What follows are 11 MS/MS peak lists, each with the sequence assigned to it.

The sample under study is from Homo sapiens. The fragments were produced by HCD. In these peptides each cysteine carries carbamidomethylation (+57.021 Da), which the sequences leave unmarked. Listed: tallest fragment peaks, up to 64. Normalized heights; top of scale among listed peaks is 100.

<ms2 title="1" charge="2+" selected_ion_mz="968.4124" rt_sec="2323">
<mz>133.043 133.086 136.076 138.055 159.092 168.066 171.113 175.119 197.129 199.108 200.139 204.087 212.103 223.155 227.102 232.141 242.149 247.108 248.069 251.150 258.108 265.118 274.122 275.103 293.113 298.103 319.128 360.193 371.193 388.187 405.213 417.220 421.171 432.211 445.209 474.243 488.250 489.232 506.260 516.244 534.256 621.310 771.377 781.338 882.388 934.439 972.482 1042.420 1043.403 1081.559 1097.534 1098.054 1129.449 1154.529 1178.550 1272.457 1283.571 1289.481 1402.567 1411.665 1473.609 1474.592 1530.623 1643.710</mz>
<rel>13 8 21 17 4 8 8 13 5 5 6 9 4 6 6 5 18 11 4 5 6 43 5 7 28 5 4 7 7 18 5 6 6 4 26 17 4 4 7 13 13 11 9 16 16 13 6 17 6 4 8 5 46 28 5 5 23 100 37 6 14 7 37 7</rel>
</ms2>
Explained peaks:
y2 +RG	232.14
y4 +GQ	417.22
y5 +G	474.24
y6 +F	621.31
y7 +C	781.34
y8 +T	882.39
y9 +C	1042.42
y10 +S	1129.45
y11 +C	1289.48
y12 +I	1402.57
y13 +A	1473.61
y14 +G	1530.62
y15 +L	1643.71
b2 +EY	293.11
b5 +LGA	534.26
y11-NH3	1272.46
b2-H2O	275.10
b3-H2O	388.19
b4-H2O	445.21
b5-H2O	516.24
a2	265.12
a5	506.26
internal LG	171.11
internal LGA	242.15
internal CS	248.07
internal IC	274.12
internal YLGA	405.21
imm. C(cam)	133.04
imm. Y	136.08
First choice: EYLGAICSCTCFGGQRG (confident, 99%)

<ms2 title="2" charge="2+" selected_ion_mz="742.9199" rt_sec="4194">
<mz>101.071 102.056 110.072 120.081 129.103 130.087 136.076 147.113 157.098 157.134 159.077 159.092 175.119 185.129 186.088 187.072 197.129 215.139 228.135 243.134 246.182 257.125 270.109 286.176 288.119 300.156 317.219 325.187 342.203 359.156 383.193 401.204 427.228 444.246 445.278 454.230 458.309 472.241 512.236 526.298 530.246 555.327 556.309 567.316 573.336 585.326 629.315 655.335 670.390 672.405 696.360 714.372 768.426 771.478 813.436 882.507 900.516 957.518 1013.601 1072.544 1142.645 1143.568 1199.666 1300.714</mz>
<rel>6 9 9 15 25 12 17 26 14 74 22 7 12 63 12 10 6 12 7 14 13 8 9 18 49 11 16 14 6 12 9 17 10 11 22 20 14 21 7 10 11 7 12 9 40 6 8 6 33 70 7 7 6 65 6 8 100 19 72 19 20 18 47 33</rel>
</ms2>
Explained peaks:
y1 +K	147.11
y2 +V	246.18
y3 +A	317.22
y4 +Q	445.28
y5 +Q	573.34
y6 +V	672.41
y7 +V	771.48
y8 +E	900.52
y9 +L	1013.60
y10 +E	1142.65
y11 +G	1199.67
y12 +T	1300.71
b2 +AL	185.13
b3 +T	286.18
b5 +GE	472.24
b6 +L	585.33
b7 +E	714.37
b8 +V	813.44
y1-H2O	129.10
y1-NH3	130.09
y5-NH3	556.31
y8-H2O	882.51
b4-H2O	325.19
b5-H2O	454.23
b6-H2O	567.32
b7-H2O	696.36
a2	157.13
a5	444.25
internal TG	159.08
internal GE	187.07
internal LT-H2O	197.13
internal LT	215.14
internal VQ	228.14
internal EL	243.13
internal QQ	257.13
internal TGE-H2O	270.11
internal TGE	288.12
internal GEL	300.16
internal LEV	342.20
internal LTGE	401.20
internal VQQA	427.23
imm. Q	101.07
imm. E	102.06
First choice: ALTGELEVVQQAVK (confident, 99%)

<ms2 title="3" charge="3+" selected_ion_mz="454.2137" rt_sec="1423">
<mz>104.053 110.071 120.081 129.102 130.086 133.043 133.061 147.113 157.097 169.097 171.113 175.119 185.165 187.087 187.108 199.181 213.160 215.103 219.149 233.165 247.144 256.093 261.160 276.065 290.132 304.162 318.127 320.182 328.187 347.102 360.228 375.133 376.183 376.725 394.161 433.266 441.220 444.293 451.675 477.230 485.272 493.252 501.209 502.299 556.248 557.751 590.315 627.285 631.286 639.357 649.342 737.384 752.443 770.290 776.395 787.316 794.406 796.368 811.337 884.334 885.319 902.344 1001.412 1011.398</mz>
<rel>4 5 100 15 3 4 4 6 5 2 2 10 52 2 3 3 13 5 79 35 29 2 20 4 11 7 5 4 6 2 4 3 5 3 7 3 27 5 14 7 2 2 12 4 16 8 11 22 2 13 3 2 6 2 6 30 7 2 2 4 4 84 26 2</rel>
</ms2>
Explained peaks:
y1 +R	175.12
y2 +E	304.16
y3 +H	441.22
y4 +D	556.25
y5 +A	627.29
y6 +C	787.32
y6^2	394.16
y7 +D	902.34
y7^2	451.68
y8 +V	1001.41
y8^2	501.21
y9^2 +L	557.75
y10^2 +F	631.29
b2 +VF	247.14
b3 +L	360.23
y6-NH3	770.29
y7-H2O	884.33
y7-NH3	885.32
a2	219.15
internal LV-CO	185.17
internal VD-CO	187.11
internal LV	213.16
internal VD	215.10
internal FL-CO	233.17
internal FL	261.16
internal DC	276.07
internal LVD	328.19
internal DCA	347.10
internal VDC	375.13
imm. H	110.07
imm. F	120.08
imm. C(cam)	133.04
First choice: VFLVDCADHER (confident, 99%)

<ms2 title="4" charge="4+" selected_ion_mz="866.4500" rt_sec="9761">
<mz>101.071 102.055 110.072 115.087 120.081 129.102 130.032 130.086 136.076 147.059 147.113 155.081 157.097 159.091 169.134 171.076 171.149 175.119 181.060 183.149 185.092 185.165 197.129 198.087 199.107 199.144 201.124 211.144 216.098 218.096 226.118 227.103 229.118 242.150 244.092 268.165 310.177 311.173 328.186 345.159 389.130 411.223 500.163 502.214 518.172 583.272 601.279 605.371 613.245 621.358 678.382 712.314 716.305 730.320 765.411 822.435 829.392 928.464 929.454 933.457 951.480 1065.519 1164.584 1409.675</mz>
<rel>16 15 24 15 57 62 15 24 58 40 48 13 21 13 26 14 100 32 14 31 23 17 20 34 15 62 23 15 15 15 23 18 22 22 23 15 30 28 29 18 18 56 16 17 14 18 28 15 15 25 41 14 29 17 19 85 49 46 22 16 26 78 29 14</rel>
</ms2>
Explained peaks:
y1 +K	147.11
y2 +Y	310.18
y3 +T	411.22
y5 +PI	621.36
y6 +G	678.38
y7 +S	765.41
y8 +G	822.44
y9 +E	951.48
y10 +N	1065.52
y11 +V	1164.58
b1 +(+42.01)-Q	171.08
y1-H2O	129.10
y1-NH3	130.09
internal GPI	268.17
internal VVE	328.19
internal SGED	389.13
imm. Q	101.07
imm. E	102.06
imm. Y	136.08
First choice: (+42.01)-QISILSSKVVESGEDIVLQCAVNEGSGPITYK (probable, 85%); else anything else (unlikely, 15%)

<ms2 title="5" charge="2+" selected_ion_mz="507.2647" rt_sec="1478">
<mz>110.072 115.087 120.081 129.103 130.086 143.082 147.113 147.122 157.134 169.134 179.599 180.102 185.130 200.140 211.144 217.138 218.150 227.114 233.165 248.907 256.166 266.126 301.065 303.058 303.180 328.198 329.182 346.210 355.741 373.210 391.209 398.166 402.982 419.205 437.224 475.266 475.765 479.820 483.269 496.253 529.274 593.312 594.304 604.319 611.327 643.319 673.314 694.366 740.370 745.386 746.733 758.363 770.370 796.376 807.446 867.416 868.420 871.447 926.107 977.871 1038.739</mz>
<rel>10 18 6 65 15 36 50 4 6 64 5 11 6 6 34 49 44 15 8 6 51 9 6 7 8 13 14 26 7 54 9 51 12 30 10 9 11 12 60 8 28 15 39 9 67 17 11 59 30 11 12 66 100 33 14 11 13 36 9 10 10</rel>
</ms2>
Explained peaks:
y1 +K	147.11
y2 +A	218.15
y3 +Q	346.21
y4 +H	483.27
y5 +Q	611.33
y6 +M(+15.99)	758.36
y7 +L	871.45
b2 +AA	143.08
b3 +L	256.17
b7	796.38
b8 +A	867.42
y1-H2O	129.10
y1-NH3	130.09
y2-H2O	200.14
y3-H2O	328.20
y3-NH3	329.18
y5-NH3	594.30
y6-CH4SO	694.37
y7-CH4SO	807.45
b6-CH4SO	604.32
a2	115.09
prec-CH4SO^2	475.27
imm. H	110.07
prec-CH4SO^2 iso1	475.77
First choice: AALM(+15.99)QHQAK (confident, 99%)

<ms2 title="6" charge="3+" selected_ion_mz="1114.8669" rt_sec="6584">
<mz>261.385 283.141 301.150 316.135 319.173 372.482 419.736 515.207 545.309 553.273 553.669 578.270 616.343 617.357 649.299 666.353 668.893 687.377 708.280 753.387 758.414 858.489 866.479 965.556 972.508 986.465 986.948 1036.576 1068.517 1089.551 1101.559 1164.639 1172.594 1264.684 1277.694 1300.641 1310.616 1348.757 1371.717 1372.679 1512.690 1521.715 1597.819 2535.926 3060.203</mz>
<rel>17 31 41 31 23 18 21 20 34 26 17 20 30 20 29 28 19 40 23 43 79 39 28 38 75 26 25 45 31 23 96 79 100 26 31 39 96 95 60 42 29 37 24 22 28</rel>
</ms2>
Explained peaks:
y5	545.31
y6 +A	616.34
y7 +A	687.38
y8 +A	758.41
y10 +DV	972.51
y11 +E	1101.56
y12 +A	1172.59
y13 +Q	1300.64
First choice: SVPCQDPITGENLASCLQAQAEDVAAAVEAAR with an M+1 precursor (probable, 85%); else anything else (unlikely, 15%)

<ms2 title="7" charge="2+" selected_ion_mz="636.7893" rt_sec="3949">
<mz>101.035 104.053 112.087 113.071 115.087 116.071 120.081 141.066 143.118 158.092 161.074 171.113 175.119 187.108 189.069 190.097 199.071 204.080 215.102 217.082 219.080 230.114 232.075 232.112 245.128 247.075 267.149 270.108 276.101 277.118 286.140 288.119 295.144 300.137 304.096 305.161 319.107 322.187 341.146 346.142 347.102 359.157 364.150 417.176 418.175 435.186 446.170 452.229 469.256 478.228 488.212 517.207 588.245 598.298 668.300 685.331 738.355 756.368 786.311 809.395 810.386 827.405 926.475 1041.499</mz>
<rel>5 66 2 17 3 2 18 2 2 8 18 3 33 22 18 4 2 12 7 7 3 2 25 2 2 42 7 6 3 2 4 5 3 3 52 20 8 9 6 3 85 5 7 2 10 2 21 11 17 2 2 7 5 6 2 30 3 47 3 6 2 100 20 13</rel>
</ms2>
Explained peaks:
y1 +R	175.12
y2 +F	322.19
y3 +F	469.26
y4 +E	598.30
y5 +S	685.33
y6 +A	756.37
y7 +A	827.41
y8 +V	926.48
y9 +D	1041.50
b1 +(+43.01)-G	101.04
b2 +M	232.08
b3 +D	347.10
b4 +V	446.17
b5 +A	517.21
b6 +A	588.25
y1-NH3	158.09
y2-NH3	305.16
y3-NH3	452.23
y5-NH3	668.30
y6-H2O	738.36
y7-H2O	809.40
b8-H2O	786.31
a2	204.08
a3	319.11
a4	418.18
internal VA-CO	143.12
internal VA	171.11
internal DV-CO	187.11
internal SE-H2O	199.07
internal DV	215.10
internal SE	217.08
internal MD-CO	219.08
internal AAS	230.11
internal MD	247.08
internal FF-CO	267.15
internal ASE-H2O	270.11
internal EF	277.12
internal DVA	286.14
internal ASE	288.12
internal FF	295.14
internal MDV	346.14
internal AASE	359.16
internal SEF	364.15
internal ASEF	435.19
imm. M	104.05
imm. R-NH3	112.09
imm. F	120.08
First choice: (+43.01)-GMDVAASEFFR (confident, 99%)

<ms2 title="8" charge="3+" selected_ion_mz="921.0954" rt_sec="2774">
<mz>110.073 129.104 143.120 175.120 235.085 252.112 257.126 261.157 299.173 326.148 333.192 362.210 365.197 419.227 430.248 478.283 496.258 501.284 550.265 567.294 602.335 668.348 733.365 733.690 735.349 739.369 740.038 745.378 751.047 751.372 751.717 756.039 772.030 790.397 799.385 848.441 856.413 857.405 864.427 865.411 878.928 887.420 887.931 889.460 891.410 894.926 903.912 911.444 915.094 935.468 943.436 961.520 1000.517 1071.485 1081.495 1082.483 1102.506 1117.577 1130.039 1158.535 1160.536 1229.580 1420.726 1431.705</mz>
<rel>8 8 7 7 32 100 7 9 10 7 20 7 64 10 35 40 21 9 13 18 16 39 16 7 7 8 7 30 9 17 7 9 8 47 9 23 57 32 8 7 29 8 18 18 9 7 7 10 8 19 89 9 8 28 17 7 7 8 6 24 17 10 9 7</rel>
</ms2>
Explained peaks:
y1 +R	175.12
y3 +GT	333.19
y4 +Y	496.26
y5 +A	567.29
y6 +T	668.35
y7 +M	799.39
y8 +G	856.41
y9 +S	943.44
y10 +Q	1071.49
y11 +S	1158.54
y12 +A	1229.58
y20^2	1081.50
y5-NH3	550.27
prec-H2O^3	915.09
internal GLQ	299.17
First choice: (+42.01)-QCVIGLQMGTNKCASQSGMTAYGTR (confident, 99%)

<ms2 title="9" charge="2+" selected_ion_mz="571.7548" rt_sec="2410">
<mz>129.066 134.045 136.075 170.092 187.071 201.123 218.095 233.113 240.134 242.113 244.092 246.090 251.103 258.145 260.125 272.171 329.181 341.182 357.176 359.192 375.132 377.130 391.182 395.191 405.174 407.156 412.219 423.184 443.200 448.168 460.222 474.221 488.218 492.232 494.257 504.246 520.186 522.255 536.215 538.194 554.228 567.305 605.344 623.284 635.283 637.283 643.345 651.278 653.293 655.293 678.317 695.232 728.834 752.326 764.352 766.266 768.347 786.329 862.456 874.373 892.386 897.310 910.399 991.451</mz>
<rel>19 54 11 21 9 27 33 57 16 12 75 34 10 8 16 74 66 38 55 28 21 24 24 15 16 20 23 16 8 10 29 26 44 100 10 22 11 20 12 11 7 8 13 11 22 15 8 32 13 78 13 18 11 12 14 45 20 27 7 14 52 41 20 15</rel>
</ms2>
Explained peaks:
y1 +D	134.05
y2 +V	233.11
y4 +GT	391.18
y5 +T	492.23
y6 +Y	655.29
y7 +M	786.33
b2 +GA	129.07
b3 +D	244.09
b4 +I	357.18
b5 +M	488.22
b6 +Y	651.28
b7 +T	752.33
b9 +GT	910.40
y5-H2O	474.22
y6-H2O	637.28
b9-H2O	892.39
b10-H2O	991.45
a4	329.18
a5	460.22
a6	623.28
internal AD	187.07
internal TV	201.12
internal GTV-H2O	240.13
internal TGT-H2O	242.11
internal GTV	258.15
internal TGT	260.13
internal TGTV	359.19
internal YTGT	423.18
imm. Y	136.08
First choice: GADIMYTGTVD (confident, 99%)

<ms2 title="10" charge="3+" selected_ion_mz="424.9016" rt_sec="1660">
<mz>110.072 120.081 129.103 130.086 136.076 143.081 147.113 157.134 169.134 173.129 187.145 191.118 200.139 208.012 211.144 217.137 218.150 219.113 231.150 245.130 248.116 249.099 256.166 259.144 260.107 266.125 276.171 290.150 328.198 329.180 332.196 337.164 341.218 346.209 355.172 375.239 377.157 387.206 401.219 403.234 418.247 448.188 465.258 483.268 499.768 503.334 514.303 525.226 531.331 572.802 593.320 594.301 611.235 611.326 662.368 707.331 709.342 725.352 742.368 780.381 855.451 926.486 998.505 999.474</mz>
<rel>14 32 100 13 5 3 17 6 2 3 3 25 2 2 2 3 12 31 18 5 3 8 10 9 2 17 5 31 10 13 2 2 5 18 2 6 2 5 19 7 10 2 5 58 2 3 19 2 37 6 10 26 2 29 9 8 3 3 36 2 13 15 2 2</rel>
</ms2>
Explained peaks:
y1 +K	147.11
y2 +A	218.15
y3 +Q	346.21
y4 +H	483.27
y5 +Q	611.33
y6 +M	742.37
y7 +L	855.45
y8 +A	926.49
y10^2 +FA	572.80
b2 +KF	276.17
b4 +AA	418.25
b5 +L	531.33
b6 +M	662.37
y1-H2O	129.10
y1-NH3	130.09
y2-H2O	200.14
y3-H2O	328.20
y3-NH3	329.18
y4-H2O	465.26
y5-NH3	594.30
b2-NH3	259.14
b4-NH3	401.22
b5-NH3	514.30
b7-NH3^2	387.21
a5	503.33
internal AA	143.08
internal FA-CO	191.12
internal LM-CO	217.14
internal FA	219.11
internal LM	245.13
internal AAL	256.17
internal MQ	260.11
internal QH	266.13
internal FAA	290.15
internal HQA	337.16
internal FAAL	403.23
internal MQHQ	525.23
imm. H	110.07
imm. F	120.08
First choice: KFAALMQHQAK (confident, 99%)

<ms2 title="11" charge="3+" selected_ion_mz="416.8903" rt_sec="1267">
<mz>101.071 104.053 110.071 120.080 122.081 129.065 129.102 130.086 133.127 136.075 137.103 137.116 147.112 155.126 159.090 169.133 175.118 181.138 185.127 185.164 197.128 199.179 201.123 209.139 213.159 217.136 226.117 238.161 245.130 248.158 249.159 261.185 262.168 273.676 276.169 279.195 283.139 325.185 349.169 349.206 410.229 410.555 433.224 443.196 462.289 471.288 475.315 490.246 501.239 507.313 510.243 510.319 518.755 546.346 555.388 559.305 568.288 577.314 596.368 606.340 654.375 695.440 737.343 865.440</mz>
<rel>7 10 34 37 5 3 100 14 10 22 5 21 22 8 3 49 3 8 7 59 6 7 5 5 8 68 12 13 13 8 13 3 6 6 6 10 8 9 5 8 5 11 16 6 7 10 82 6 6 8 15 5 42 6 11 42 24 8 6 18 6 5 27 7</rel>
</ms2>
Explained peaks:
y1 +K	147.11
y2 +T	248.16
y3 +T	349.21
y4 +L	462.29
y5 +D	577.31
y6 +C	737.34
y7 +K	865.44
y7^2	433.22
y8^2 +N	490.25
y9^2 +G	518.76
y10^2 +V	568.29
b2 +LV	213.16
y1-H2O	129.10
y1-NH3	130.09
y5-H2O	559.31
y9-NH3^2	510.24
a2	185.16
First choice: LVGNKCDLTTK (confident, 99%)